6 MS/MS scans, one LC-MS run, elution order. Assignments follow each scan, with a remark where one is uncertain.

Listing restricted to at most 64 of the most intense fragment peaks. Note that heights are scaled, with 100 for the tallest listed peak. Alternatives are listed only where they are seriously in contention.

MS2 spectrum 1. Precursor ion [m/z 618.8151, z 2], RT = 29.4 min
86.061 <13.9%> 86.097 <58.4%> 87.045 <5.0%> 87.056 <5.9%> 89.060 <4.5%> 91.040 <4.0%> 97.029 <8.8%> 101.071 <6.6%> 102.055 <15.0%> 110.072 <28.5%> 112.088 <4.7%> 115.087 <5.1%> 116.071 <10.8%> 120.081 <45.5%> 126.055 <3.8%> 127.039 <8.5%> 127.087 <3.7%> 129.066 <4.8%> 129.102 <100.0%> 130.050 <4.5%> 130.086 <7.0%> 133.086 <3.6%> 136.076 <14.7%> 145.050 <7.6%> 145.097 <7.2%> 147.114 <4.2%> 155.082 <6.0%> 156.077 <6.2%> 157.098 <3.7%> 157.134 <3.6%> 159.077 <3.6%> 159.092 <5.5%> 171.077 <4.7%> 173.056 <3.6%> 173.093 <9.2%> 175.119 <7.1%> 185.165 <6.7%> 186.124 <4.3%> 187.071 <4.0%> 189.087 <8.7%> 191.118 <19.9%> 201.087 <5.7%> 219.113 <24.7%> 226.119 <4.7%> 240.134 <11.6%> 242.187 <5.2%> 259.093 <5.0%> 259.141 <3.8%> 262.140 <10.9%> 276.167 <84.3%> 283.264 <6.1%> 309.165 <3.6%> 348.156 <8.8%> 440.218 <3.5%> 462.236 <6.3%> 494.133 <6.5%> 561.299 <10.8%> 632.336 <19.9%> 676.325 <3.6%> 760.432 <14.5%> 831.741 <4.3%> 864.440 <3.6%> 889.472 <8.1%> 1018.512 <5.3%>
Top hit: FAEEKAVADTR - very strong
Modified residues: none
Elemental formula: C53H85N15O19
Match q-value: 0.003
From protein: Polymeric immunoglobulin receptor (PIGR, P01833)
Stretches of unproven order: F1-A2, A8-D9
Assignments: 175.119 = y1; 276.167 = y2; 462.236 = y4; 561.299 = y5; 632.336 = y6; 760.432 = y7; 889.472 = y8; 1018.512 = y9; 219.113 = b2; 348.156 = b3; 676.325 = b6; 259.141 = y2-NH3; 191.118 = a2; 102.055 = imm(E); 112.088 = imm(R-NH3); 120.081 = imm(F)

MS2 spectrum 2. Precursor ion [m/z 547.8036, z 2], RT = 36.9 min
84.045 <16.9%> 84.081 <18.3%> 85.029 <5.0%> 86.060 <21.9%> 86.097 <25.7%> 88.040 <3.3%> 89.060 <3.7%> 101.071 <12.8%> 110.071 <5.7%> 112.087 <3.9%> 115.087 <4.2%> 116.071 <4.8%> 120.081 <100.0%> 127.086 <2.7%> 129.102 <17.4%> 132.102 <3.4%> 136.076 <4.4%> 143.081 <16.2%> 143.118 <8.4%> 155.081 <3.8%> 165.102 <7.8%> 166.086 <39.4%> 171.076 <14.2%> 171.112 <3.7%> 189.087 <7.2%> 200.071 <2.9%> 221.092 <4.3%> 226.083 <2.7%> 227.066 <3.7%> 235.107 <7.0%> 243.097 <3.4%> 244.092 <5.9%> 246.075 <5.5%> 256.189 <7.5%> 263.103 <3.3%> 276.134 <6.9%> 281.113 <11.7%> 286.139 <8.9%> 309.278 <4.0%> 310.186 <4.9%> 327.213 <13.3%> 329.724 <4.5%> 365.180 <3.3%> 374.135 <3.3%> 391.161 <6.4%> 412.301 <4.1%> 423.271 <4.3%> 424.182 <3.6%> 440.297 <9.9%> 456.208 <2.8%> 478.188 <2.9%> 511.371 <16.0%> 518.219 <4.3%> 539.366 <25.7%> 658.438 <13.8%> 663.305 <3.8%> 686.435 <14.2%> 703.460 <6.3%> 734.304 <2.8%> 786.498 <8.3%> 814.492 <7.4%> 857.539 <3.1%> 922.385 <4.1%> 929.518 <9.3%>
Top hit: AVRLVFQDF - very strong
Modified residues: none
Elemental formula: C52H79N13O13
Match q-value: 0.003
From protein: Complement C1r subcomponent-like protein (C1RL, Q9NZP8)
Stretches of unproven order: A1-V2
Assignments: 166.086 = y1; 281.113 = y2; 171.112 = b2; 327.213 = b3; 440.297 = b4; 539.366 = b5; 686.435 = b6; 814.492 = b7; 929.518 = b8; 263.103 = y2-H2O; 391.161 = y3-H2O; 310.186 = b3-NH3; 423.271 = b4-NH3; 143.118 = a2; 412.301 = a4; 511.371 = a5; 658.438 = a6; 786.498 = a7; 244.092 = internal QD; 276.134 = internal FQ; 84.045 = imm(Q-NH3); 86.097 = imm(L/I); 88.040 = imm(D); 101.071 = imm(Q); 112.087 = imm(R-NH3); 120.081 = imm(F)

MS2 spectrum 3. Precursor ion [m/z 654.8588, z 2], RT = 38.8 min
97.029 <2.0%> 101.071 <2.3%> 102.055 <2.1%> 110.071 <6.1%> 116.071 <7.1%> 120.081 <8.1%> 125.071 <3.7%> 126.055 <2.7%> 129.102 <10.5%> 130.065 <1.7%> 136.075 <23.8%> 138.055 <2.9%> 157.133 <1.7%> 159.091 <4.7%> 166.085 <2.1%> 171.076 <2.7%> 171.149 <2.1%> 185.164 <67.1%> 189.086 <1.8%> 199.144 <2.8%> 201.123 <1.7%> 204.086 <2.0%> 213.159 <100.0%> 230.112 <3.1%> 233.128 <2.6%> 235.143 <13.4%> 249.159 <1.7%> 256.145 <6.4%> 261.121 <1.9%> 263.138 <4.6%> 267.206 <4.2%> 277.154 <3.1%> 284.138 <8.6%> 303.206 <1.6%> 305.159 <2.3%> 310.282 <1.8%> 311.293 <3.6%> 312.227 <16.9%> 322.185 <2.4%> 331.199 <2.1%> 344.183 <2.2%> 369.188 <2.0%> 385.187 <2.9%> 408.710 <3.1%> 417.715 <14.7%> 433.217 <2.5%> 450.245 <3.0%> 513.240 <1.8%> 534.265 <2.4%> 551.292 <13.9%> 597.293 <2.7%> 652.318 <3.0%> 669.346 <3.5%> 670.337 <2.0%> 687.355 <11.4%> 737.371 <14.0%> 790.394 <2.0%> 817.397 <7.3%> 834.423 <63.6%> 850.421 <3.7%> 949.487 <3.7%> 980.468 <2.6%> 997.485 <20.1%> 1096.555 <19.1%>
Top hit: LVVYPWTQRF - very strong
Modified residues: none
Elemental formula: C65H93N15O14
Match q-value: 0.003
Stretches of unproven order: L1-V2
Assignments: 166.085 = y1; 322.185 = y2; 450.245 = y3; 551.292 = y4; 737.371 = y5; 369.188 = y5++; 834.423 = y6; 417.715 = y6++; 997.485 = y7; 1096.555 = y8; 213.159 = b2; 312.227 = b3; 305.159 = y2-NH3; 433.217 = y3-NH3; 534.265 = y4-NH3; 817.397 = y6-NH3; 408.710 = y6-H2O++; 980.468 = y7-NH3; 185.164 = a2; 171.149 = internal VV-CO; 199.144 = internal VV; 230.112 = internal TQ; 233.128 = internal YP-CO; 235.143 = internal VY-CO; 256.145 = internal PW-CO; 261.121 = internal YP; 263.138 = internal VY; 284.138 = internal PW; 385.187 = internal PWT; 513.240 = internal PWTQ; 669.346 = internal PWTQR; 101.071 = imm(Q); 120.081 = imm(F); 136.075 = imm(Y); 159.091 = imm(W)

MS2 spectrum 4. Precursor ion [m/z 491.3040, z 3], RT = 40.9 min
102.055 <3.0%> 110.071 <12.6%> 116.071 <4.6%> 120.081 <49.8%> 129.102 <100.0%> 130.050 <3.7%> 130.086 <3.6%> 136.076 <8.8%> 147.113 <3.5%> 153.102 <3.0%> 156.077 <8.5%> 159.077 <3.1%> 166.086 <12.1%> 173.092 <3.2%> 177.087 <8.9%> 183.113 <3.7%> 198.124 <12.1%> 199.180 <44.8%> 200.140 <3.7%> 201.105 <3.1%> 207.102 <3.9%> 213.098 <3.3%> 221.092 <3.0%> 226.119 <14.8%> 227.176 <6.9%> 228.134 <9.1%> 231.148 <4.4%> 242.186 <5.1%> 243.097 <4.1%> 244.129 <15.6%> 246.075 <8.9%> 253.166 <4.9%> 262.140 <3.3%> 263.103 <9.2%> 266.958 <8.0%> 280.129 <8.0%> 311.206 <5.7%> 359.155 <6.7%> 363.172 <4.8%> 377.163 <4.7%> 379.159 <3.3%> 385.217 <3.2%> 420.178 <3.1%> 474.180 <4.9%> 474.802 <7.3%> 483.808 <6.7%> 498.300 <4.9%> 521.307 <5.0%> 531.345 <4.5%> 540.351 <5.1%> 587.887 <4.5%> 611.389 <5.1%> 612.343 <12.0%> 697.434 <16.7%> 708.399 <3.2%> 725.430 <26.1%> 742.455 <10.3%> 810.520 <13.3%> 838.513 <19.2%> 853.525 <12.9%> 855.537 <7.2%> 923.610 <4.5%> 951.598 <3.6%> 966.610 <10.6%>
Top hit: IIIRDLNIKINF - strong
Modified residues: none
Elemental formula: C69H118N18O17
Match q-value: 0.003
From protein: Uromodulin (UMOD, P07911)
Stretches of unproven order: I3-D5, L6-N7
Assignments: 166.086 = y1; 280.129 = y2; 521.307 = y4; 227.176 = b2; 611.389 = b5; 838.513 = b7; 951.598 = b8; 540.351 = b9++; 263.103 = y2-NH3; 531.345 = b9-H2O++; 587.887 = b10-H2O++; 199.180 = a2; 810.520 = a7; 385.217 = internal IRD; 498.300 = internal IIRD; 120.081 = imm(F)

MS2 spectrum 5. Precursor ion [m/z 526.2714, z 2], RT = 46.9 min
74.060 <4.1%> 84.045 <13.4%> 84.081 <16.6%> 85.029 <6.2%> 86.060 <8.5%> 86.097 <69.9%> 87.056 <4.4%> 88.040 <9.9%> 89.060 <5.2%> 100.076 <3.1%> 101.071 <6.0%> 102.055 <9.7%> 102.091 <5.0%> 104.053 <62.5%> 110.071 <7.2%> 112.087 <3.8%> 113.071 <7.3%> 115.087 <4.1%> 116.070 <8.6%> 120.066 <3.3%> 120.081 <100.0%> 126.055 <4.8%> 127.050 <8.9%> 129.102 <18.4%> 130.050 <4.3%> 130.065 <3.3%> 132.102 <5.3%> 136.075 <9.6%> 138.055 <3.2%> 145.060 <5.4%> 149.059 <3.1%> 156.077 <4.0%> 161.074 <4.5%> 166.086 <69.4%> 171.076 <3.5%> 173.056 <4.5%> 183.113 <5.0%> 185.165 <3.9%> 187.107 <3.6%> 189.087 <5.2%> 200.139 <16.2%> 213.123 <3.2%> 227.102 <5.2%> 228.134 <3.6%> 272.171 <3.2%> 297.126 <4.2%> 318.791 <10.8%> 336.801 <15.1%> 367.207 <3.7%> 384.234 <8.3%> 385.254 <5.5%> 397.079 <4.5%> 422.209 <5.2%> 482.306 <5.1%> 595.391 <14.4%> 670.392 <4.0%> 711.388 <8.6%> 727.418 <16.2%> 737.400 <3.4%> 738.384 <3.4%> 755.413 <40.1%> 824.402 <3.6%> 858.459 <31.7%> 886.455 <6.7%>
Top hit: NIRVGGTGMF - moderate
Assignments: 166.086 = y1; 297.126 = y2; 824.402 = y8; 228.134 = b2; 384.234 = b3; 755.413 = b8; 886.455 = b9; 367.207 = b3-NH3; 737.400 = b8-H2O; 738.384 = b8-NH3; 87.056 = a1; 200.139 = a2; 727.418 = a8; 858.459 = a9; 74.060 = imm(T); 86.097 = imm(L/I); 104.053 = imm(M); 112.087 = imm(R-NH3); 120.081 = imm(F)

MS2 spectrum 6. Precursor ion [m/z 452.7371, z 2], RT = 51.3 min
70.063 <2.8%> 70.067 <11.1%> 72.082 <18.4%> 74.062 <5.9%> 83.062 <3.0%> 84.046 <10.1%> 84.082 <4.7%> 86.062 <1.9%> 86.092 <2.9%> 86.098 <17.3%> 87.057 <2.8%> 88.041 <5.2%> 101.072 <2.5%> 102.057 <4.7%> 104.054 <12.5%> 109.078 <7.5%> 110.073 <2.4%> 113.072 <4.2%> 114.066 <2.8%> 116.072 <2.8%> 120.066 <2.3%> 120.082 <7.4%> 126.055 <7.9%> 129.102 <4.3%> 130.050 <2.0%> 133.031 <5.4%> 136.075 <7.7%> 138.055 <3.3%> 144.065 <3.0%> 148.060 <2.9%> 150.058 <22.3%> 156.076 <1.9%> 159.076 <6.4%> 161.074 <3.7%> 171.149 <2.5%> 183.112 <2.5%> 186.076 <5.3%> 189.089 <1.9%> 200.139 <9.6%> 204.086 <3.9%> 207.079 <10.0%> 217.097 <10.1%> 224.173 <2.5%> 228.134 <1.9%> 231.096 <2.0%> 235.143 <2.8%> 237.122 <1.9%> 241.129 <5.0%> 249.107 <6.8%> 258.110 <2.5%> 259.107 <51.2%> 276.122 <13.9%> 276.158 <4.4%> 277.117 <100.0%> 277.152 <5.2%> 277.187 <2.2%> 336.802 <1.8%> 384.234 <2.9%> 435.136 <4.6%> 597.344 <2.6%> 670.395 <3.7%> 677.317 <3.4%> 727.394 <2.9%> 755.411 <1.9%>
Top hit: NIRVGGTGM - moderate
Assignments: 150.058 = y1; 207.079 = y2; 228.134 = b2; 384.234 = b3; 597.344 = b6; 755.411 = b8; 87.057 = a1; 200.139 = a2; 72.082 = imm(V); 86.098 = imm(L/I); 104.054 = imm(M)

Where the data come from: The sample was taken from Homo sapiens. Urine from two healthy volunteers and eight chronic kidney disease patients was analysed by CE-MS/MS to identify naturally occurring O-linked glycopeptides, mainly from IGF2. The design is a small discovery set, with associations tested in a separate large urinary peptide database. The sample: material: urine; method: CE-MS/MS, Orbitrap Velos, positive mode, HCD. Undigested sample; no protease applied.